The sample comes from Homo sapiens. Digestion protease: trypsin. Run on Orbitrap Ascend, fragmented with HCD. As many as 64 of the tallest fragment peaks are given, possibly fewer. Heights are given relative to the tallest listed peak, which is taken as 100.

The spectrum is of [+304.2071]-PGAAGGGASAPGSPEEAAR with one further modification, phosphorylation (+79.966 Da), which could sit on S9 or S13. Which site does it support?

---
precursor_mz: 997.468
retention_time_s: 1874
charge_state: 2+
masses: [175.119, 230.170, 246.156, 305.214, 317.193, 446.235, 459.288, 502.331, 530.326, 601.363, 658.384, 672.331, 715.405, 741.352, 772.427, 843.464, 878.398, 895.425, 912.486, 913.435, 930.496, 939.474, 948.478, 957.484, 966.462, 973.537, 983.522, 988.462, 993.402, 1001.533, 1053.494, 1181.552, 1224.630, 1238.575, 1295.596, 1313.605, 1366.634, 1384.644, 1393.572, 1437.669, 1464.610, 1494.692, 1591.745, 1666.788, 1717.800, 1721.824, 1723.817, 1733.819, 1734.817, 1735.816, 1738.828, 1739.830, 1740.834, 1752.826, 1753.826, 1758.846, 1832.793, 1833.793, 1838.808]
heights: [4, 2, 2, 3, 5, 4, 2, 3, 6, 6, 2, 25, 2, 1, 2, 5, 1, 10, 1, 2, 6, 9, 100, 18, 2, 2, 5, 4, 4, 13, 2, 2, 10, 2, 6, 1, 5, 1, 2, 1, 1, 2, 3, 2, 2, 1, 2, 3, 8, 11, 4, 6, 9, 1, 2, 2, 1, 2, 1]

A fit to b(9) at 930.496, y(9) at 993.402 and b(10) at 1001.533 is obtained with S13 and not with S9. It is on S13, making the peptide [+304.2071]-PGAAGGGASAPGS[+79.9663]PEEAAR.

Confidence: 0.99
Peak assignments: y(1) 175.119, y(2) 246.156, cleaved tag 305.214, y(3) 317.193, y(4) 446.235, b(2) 459.288, a(3) 502.331, b(3) 530.326, b(4) 601.363, b(5) 658.384, y(6) 672.331, b(6) 715.405, y(7)-H3PO4 741.352, b(7) 772.427, b(8) 843.464, y(9)-H3PO4 895.425, b(9)-H2O 912.486, b(9) 930.496, p-H3PO4(2+) 948.478, y(10)-H3PO4 966.462, a(10) 973.537, b(10)-H2O 983.522, p-H2O(2+) 988.462, y(9) 993.402, b(10) 1001.533, y(11)-H3PO4 1053.494, y(13)-H3PO4 1181.552, b(13)-H3PO4 1224.630, y(14)-H3PO4 1238.575, y(15)-H3PO4 1295.596, y(16)-H3PO4 1366.634, y(15) 1393.572, y(17)-H3PO4 1437.669, y(16) 1464.610, y(18)-H3PO4 1494.692